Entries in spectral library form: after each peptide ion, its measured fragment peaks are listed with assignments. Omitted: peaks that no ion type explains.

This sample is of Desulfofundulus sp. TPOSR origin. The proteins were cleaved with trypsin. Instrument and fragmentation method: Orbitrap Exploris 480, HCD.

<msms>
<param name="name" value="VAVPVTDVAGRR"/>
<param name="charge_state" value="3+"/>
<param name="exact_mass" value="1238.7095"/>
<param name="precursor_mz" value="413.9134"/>
<mz>112.088 143.118 169.134 171.114 175.120 197.129 270.183 279.679 324.187 387.716 437.251 442.253 459.278 476.772 477.266 485.777 535.311 558.349 570.830 757.404 774.423</mz>
<h>2 14 12 29 8 7 2 8 18 11 10 2 3 4 6 100 22 5 17 6 6</h>
<label>"imm. R-NH3" "a2" "internal VP-CO" "b2" "y1" "internal VP" "b3" "y5++" "y9+++" "y7++" "y8++" "y4-NH3" "y4" "y9-H2O++" "y9-NH3++" "y9++" "y10++" "y5" "y11++" "y7-NH3" "y7"</label>
</msms>
Posterior probability: 99%

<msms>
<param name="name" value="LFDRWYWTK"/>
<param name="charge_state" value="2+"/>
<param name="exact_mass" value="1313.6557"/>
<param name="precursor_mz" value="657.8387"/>
<mz>120.081 129.103 130.086 136.076 147.113 159.092 230.151 233.166 248.162 434.242 470.249 532.292 534.260 584.791 601.294 648.826 649.324 718.367 853.441 881.434 939.479 1037.494 1039.515 1054.520 1067.513 1140.567 1150.551 1168.564 1201.591</mz>
<h>20 62 48 14 74 60 25 31 97 32 21 20 11 11 20 17 19 19 36 99 8 12 74 27 100 26 22 47 21</h>
<label>"imm. F" "y1-H2O" "y1-NH3" "imm. Y" "y1" "imm. W" "y2-H2O" "a2" "y2" "y3" "y6++" "b4" "b7++" "b8++" "y8++" "prec-H2O++" "prec-NH3++" "b5" "a6" "b6" "y6" "y7-NH3" "a7" "y7" "b7" "a8" "b8-H2O" "b8" "y8"</label>
</msms>
Posterior probability: 99%

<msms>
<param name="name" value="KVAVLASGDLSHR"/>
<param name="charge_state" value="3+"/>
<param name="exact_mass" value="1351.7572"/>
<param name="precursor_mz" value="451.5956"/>
<mz>110.072 175.119 399.211 445.914 511.363 512.291 554.298 684.344 771.377 842.417</mz>
<h>56 43 73 61 40 40 57 66 100 68</h>
<label>"imm. H" "y1" "y3" "prec-NH3+++" "b5" "y4" "y11-H2O++" "y6" "y7" "y8"</label>
</msms>
Posterior probability: 99%

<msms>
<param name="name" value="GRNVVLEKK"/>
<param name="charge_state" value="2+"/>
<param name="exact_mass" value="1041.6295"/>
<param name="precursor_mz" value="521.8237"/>
<mz>129.103 130.087 147.113 257.198 275.209 512.819 526.310 611.397 639.396 740.446 768.439 896.537</mz>
<h>90 17 38 8 31 23 22 11 32 20 100 54</h>
<label>"y1-H2O" "y1-NH3" "y1" "y2-H2O" "y2" "prec-H2O++" "b5" "a6" "b6" "a7" "b7" "b8"</label>
</msms>
Posterior probability: 99%